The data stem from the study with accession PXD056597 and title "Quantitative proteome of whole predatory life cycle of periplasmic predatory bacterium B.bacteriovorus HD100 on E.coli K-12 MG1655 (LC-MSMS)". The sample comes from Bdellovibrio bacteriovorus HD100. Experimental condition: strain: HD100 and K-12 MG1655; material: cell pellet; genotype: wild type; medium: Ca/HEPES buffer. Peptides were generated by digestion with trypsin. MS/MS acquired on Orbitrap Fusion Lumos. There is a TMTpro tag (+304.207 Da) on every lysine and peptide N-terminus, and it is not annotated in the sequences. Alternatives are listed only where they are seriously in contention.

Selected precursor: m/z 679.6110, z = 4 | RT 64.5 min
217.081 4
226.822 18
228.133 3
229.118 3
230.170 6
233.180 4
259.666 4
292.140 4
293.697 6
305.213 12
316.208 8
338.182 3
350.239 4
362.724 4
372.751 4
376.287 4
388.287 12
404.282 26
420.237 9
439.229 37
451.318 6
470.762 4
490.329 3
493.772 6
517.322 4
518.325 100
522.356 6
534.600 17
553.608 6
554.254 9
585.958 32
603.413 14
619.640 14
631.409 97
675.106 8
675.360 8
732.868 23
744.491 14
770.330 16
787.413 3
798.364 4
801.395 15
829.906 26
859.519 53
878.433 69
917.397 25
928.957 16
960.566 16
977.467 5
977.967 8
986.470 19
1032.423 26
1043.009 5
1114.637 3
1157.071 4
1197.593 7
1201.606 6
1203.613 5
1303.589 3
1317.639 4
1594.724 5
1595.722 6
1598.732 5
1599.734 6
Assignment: VNLLDTPGHKDFSEDTYR
Match confidence: 0.99
Elemental formula: C108[13C]14H189N27[15N]4O38; Intensity explained: 82%; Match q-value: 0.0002; Taxon: Bdellovibrio bacteriovorus; Stretches of unproven order: S13-E14, Y17-R18
Ions assigned: 518.325 -> b2, 631.409 -> b3, 878.433 -> y12++, 859.519 -> b5, 439.229 -> y3, 585.958 -> y12+++, 1032.423 -> y8, 404.282 -> b1, 829.906 -> y11++, 917.397 -> y7, 732.868 -> y9++, 986.470 -> y14++, 534.600 -> y10+++, 928.957 -> y13++, 770.330 -> y6, 960.566 -> b6, 801.395 -> y10++, 619.640 -> y13+++, 603.413 -> a3, 744.491 -> b4, 305.213 -> whole tag, 554.254 -> y4, 675.106 -> precursor-H2O++++, 977.967 -> y14-H2O++ isotope, 675.360 -> precursor-NH3++++, 553.608 -> y11+++, 977.467 -> y14-H2O++, 1043.009 -> y15++, 376.287 -> a1, 292.140 -> int. PGH, 217.081 -> int. DT, 229.118 -> int. LD, 338.182 -> y2, 228.133 -> int. NL, 490.329 -> a2, 1114.637 -> b8